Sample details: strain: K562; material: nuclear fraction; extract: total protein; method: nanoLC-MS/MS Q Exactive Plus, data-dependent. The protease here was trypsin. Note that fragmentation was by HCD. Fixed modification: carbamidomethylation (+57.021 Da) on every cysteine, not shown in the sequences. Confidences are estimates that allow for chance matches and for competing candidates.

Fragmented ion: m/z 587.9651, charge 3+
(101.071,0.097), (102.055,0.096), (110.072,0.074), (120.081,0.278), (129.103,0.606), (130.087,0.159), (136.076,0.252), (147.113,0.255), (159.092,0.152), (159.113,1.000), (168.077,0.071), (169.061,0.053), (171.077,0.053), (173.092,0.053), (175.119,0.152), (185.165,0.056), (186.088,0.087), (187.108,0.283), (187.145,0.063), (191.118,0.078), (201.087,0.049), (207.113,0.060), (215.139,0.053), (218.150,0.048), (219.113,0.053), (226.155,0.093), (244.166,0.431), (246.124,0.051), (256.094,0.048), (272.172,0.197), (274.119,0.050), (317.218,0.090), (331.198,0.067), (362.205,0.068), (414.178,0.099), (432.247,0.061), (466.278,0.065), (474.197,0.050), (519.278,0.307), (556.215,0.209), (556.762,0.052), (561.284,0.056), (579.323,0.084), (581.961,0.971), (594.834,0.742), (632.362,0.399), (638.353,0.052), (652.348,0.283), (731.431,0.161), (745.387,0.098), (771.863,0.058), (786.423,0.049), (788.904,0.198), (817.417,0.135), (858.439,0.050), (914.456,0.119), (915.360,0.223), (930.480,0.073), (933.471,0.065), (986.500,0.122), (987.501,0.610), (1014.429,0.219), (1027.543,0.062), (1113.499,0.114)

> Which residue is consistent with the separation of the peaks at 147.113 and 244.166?
The spacing of 97.053 matches proline (P), whose residue mass is 97.053.

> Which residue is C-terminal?
Lysine [K].

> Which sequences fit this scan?
QGSWDSRDVVLSTSPK
Confidence: very strong, 99%

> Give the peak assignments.
101.071,a(1)+
129.103,y(1)-H2O+
130.087,y(1)-NH3+
147.113,y(1)+
159.092,immonium W
168.077,b(2)-H2O+
169.061,b(2)-NH3+
186.088,b(2)+
226.155,y(2)-H2O+
244.166,y(2)+
246.124,int(SW-CO)
256.094,b(3)-NH3+
274.119,int(SW)
331.198,y(3)+
432.247,y(4)+
474.197,int(DSRD)
519.278,y(5)+
556.215,b(5)-H2O+
556.762,b(10)-H2O++
581.961,prec-H2O+++
594.834,y(11)++
632.362,y(6)+
652.348,y(12)++
731.431,y(7)+
745.387,y(13)++
788.904,y(14)++
817.417,y(15)++
915.360,b(8)-NH3+
1014.429,b(9)-NH3+
1113.499,b(10)-NH3+

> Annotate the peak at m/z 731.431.
m/z 731.431 = y(7)+; the last 7 residues (VLSTSPK), charge 1+.

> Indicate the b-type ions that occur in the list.
b2.

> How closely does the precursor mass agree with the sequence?
The calculated m/z is 587.9637, so the error is +2.3 ppm.